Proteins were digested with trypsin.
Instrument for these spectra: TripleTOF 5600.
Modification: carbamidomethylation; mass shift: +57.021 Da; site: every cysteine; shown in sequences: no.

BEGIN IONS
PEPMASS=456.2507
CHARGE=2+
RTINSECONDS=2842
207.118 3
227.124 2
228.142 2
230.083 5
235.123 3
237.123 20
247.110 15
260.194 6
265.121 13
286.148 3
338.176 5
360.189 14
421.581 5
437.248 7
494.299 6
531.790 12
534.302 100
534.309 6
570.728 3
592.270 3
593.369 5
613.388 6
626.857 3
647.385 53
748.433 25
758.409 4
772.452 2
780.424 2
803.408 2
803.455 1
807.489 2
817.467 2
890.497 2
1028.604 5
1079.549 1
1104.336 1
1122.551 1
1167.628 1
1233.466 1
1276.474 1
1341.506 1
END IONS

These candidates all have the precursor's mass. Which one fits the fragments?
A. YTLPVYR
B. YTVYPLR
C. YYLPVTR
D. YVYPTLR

Choice A (YTLPVYR). Matched b and y ion counts: 5 for A, 3 for B, 1 for C and 1 for D.

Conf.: confident, 99%
Explained peaks:
437.248  y3
534.302  y4
647.385  y5
748.433  y6
265.121  b2
247.110  b2-H2O
360.189  b3-H2O
237.123  a2